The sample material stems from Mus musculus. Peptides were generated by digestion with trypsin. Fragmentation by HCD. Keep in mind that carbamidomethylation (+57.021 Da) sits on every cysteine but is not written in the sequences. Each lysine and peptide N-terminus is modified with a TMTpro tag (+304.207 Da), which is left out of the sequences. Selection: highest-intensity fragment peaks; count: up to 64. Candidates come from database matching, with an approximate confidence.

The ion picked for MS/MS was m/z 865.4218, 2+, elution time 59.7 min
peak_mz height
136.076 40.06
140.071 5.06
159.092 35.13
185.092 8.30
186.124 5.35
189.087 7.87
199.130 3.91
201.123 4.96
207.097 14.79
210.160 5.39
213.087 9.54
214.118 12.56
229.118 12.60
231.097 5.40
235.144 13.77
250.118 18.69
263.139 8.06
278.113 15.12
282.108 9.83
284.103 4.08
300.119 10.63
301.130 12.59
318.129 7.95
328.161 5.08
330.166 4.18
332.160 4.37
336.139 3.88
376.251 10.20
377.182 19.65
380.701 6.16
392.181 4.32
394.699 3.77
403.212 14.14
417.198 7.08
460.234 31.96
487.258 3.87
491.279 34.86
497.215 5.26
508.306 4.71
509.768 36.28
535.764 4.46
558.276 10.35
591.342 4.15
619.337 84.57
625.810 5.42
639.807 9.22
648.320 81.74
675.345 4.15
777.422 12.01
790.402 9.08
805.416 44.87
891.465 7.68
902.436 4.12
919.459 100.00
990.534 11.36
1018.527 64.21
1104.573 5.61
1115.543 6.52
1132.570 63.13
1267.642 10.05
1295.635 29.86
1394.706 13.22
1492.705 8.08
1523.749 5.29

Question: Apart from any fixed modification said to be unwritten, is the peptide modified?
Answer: No modification to report.

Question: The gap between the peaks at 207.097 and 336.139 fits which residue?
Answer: Measured gap 129.042 versus residue mass 129.043: a match to glutamate (E).

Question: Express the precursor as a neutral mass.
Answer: 1728.829 Da, from (m/z − 1.00728) × 2.

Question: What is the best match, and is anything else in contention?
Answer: ADQWNVNYVETS
Match probability: 99%

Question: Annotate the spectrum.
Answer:
| m/z | ion |
|---|---|
| 207.097 | y2 |
| 336.139 | y3 |
| 376.251 | b1 |
| 491.279 | b2 |
| 619.337 | b3 |
| 805.416 | b4 |
| 919.459 | b5 |
| 1018.527 | b6 |
| 1132.570 | b7 |
| 1295.635 | b8 |
| 1394.706 | b9 |
| 1523.749 | b10 |
| 189.087 | y2-H2O |
| 318.129 | y3-H2O |
| 417.198 | y4-H2O |
| 902.436 | b5-NH3 |
| 1115.543 | b7-NH3 |
| 591.342 | a3 |
| 777.422 | a4 |
| 891.465 | a5 |
| 990.534 | a6 |
| 1104.573 | a7 |
| 1267.642 | a8 |
| 186.124 | internal NV-CO |
| 201.123 | internal VE-CO |
| 213.087 | internal ET-H2O |
| 214.118 | internal NV |
| 229.118 | internal VE |
| 231.097 | internal ET |
| 235.144 | internal YV-CO |
| 250.118 | internal NY-CO |
| 263.139 | internal YV |
| 278.113 | internal NY |
| 301.130 | internal WN |
| 328.161 | internal NVN |
| 330.166 | internal VET |
| 377.182 | internal VNY |
| 392.181 | internal YVE |
| 136.076 | imm(Y) |
| 159.092 | imm(W) |

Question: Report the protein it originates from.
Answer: Ras-related protein Ral-A (Rala, P63321), residues 146 to 157.

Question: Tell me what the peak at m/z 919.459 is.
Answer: That's b5 at m/z 919.459, in other words the first 5 residues (ADQWN), charge 1+.

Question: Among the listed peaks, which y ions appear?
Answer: y2 and y3.

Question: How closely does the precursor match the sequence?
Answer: Taking 865.4213 as the calculated m/z, the error equals +0.6 ppm.